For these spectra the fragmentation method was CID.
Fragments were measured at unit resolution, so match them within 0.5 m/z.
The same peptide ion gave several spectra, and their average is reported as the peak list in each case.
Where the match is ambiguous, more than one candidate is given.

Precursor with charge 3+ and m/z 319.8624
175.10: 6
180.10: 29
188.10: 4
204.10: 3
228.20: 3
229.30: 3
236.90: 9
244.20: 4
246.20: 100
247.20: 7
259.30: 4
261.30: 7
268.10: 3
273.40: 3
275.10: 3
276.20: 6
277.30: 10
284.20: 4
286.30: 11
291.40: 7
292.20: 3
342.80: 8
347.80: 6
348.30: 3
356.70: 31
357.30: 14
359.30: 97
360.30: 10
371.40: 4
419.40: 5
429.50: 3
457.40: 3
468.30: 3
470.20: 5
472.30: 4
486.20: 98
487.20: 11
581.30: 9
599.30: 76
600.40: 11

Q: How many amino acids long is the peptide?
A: 8 residues long.

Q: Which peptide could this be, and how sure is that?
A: KVEELIAR
Estimated confidence: almost certain, 99%

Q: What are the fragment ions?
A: 246.20 (y2), 486.20 (b4), 359.30 (y3), 599.30 (b5), 356.70 (b6++), 180.10 (y3++), 487.20 (b4 isotope), 600.40 (b5 isotope), 360.30 (y3 isotope), 236.90 (y4++), 581.30 (b5-H2O), 175.10 (y1), 472.30 (y4), 468.30 (b4-H2O)